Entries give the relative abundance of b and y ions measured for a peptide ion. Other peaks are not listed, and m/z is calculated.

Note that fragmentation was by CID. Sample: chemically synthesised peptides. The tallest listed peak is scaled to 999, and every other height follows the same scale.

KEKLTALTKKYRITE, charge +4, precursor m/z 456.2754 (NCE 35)
-----
m/z=148.06, I=118 y1+
m/z=381.25, I=235 b10+++
m/z=384.56, I=235 y9+++
m/z=386.24, I=118 b3+
m/z=392.75, I=59 b7++
m/z=405.23, I=823 y6++
m/z=408.24, I=235 y10+++
m/z=435.60, I=235 b11+++
m/z=441.93, I=470 y11+++
m/z=443.27, I=823 b8++
m/z=469.28, I=59 y7++
m/z=479.62, I=235 y12+++
m/z=499.32, I=470 b4+
m/z=507.32, I=235 b9++
m/z=518.29, I=176 y4+
m/z=519.80, I=823 y8++
m/z=522.32, I=294 y13+++
m/z=525.33, I=118 b13+++
m/z=559.01, I=646 b14+++
m/z=565.33, I=823 y14+++
m/z=571.37, I=176 b10++
m/z=576.34, I=999 y9++
m/z=600.37, I=59 b5+
m/z=611.86, I=823 y10++
m/z=662.39, I=588 y11++
m/z=681.36, I=646 y5+
m/z=718.93, I=235 y12++
m/z=809.45, I=176 y6+
-----

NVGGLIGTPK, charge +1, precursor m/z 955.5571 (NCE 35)
-----
m/z=271.14, I=18 b3+
m/z=328.16, I=54 b4+
m/z=345.21, I=127 y3+
m/z=402.23, I=400 y4+
m/z=441.25, I=200 b5+
m/z=515.32, I=472 y5+
m/z=554.33, I=545 b6+
m/z=611.35, I=109 b7+
m/z=628.40, I=164 y6+
m/z=685.42, I=363 y7+
m/z=712.40, I=908 b8+
m/z=742.45, I=999 y8+
m/z=809.45, I=73 b9+
m/z=841.51, I=254 y9+
-----

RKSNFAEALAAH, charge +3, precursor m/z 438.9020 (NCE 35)
-----
m/z=143.11, I=13 b2++
m/z=156.08, I=402 y1+
m/z=206.12, I=39 y4++
m/z=227.11, I=156 y2+
m/z=243.64, I=39 b4++
m/z=285.20, I=156 b2+
m/z=298.15, I=337 y3+
m/z=317.18, I=117 b5++
m/z=341.68, I=52 y7++
m/z=352.70, I=324 b6++
m/z=372.24, I=117 b3+
m/z=411.24, I=765 y4+
m/z=415.21, I=532 y8++
m/z=417.22, I=597 b7++
m/z=452.74, I=311 b8++
m/z=472.24, I=39 y9++
m/z=482.27, I=804 y5+
m/z=486.28, I=169 b4+
m/z=509.28, I=169 b9++
m/z=515.75, I=104 y10++
m/z=544.80, I=402 b10++
m/z=579.80, I=65 y11++
m/z=580.31, I=350 b11++
m/z=611.31, I=999 y6+
m/z=633.35, I=130 b5+
m/z=682.35, I=272 y7+
m/z=704.38, I=169 b6+
m/z=833.43, I=39 b7+
m/z=904.46, I=26 b8+
-----

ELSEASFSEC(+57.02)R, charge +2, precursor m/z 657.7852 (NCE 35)
-----
m/z=243.13, I=40 b2+
m/z=330.17, I=20 b3+
m/z=335.15, I=210 y2+
m/z=428.68, I=10 y7++
m/z=459.21, I=60 b4+
m/z=464.19, I=250 y3+
m/z=493.21, I=30 y8++
m/z=530.25, I=150 b5+
m/z=536.72, I=250 y9++
m/z=551.22, I=899 y4+
m/z=593.26, I=10 y10++
m/z=617.28, I=80 b6+
m/z=698.29, I=599 y5+
m/z=764.35, I=90 b7+
m/z=785.32, I=999 y6+
m/z=851.38, I=40 b8+
m/z=856.36, I=579 y7+
m/z=980.42, I=40 b9+
m/z=985.40, I=130 y8+
m/z=1072.44, I=410 y9+
m/z=1140.45, I=30 b10+
-----

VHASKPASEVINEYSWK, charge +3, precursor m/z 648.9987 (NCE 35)
-----
m/z=237.13, I=180 b2+
m/z=308.17, I=40 b3+
m/z=333.19, I=20 y2+
m/z=346.20, I=20 b7++
m/z=389.71, I=10 b8++
m/z=395.20, I=20 b4+
m/z=420.22, I=40 y3+
m/z=454.24, I=60 b9++
m/z=470.23, I=20 y7++
m/z=503.77, I=140 b10++
m/z=519.77, I=20 y8++
m/z=523.30, I=20 b5+
m/z=560.31, I=110 b11++
m/z=583.29, I=100 y4+
m/z=584.29, I=40 y9++
m/z=617.33, I=70 b12++
m/z=620.35, I=40 b6+
m/z=627.80, I=20 y10++
m/z=681.85, I=70 b13++
m/z=691.39, I=20 b7+
m/z=711.85, I=40 y12++
m/z=712.33, I=60 y5+
m/z=763.39, I=40 b14++
m/z=775.90, I=20 y13++
m/z=778.42, I=30 b8+
m/z=806.90, I=20 b15++
m/z=819.41, I=110 y14++
m/z=826.37, I=250 y6+
m/z=854.93, I=999 y15++
m/z=899.94, I=10 b16++
m/z=907.46, I=30 b9+
m/z=923.46, I=20 y16++
m/z=939.46, I=180 y7+
m/z=1006.53, I=30 b10+
m/z=1038.53, I=60 y8+
m/z=1167.57, I=10 y9+
m/z=1254.60, I=10 y10+
m/z=1422.69, I=40 y12+
-----

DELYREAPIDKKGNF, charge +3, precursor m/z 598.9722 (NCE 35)
-----
m/z=245.08, I=270 b2+
m/z=280.13, I=40 y2+
m/z=297.17, I=110 y5++
m/z=337.15, I=20 y3+
m/z=354.69, I=100 y6++
m/z=358.16, I=100 b3+
m/z=403.69, I=30 b6++
m/z=411.23, I=50 y7++
m/z=439.21, I=170 b7++
m/z=459.76, I=999 y8++
m/z=465.25, I=130 y4+
m/z=487.73, I=240 b8++
m/z=495.27, I=869 y9++
m/z=521.22, I=40 b4+
m/z=544.27, I=200 b9++
m/z=559.80, I=40 y10++
m/z=593.34, I=270 y5+
m/z=637.85, I=120 y11++
m/z=665.84, I=10 b11++
m/z=677.33, I=50 b5+
m/z=708.37, I=629 y6+
m/z=719.38, I=669 y12++
m/z=729.88, I=100 b12++
m/z=758.39, I=110 b13++
m/z=775.92, I=979 y13++
m/z=806.37, I=589 b6+
m/z=815.42, I=240 b14++
m/z=821.45, I=220 y7+
m/z=840.44, I=10 y14++
m/z=877.41, I=829 b7+
m/z=918.50, I=500 y8+
m/z=989.54, I=20 y9+
m/z=1087.54, I=40 b9+
m/z=1202.57, I=120 b10+
-----

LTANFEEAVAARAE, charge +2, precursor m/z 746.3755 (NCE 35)
-----
m/z=219.10, I=20 y2+
m/z=375.20, I=340 y3+
m/z=400.22, I=30 b4+
m/z=446.24, I=380 y4+
m/z=473.24, I=10 y9++
m/z=517.27, I=999 y5+
m/z=547.29, I=90 b5+
m/z=603.79, I=20 y11++
m/z=616.34, I=360 y6+
m/z=637.33, I=649 b12++
m/z=639.31, I=90 y12++
m/z=672.85, I=589 b13++
m/z=676.33, I=50 b6+
m/z=687.38, I=280 y7+
m/z=689.83, I=70 y13++
m/z=805.37, I=70 b7+
m/z=816.42, I=250 y8+
m/z=876.41, I=90 b8+
m/z=945.46, I=390 y9+
m/z=975.48, I=290 b9+
m/z=1046.52, I=170 b10+
m/z=1092.53, I=140 y10+
m/z=1117.55, I=160 b11+
m/z=1206.57, I=140 y11+
m/z=1273.65, I=110 b12+
m/z=1277.61, I=110 y12+
m/z=1344.69, I=50 b13+
-----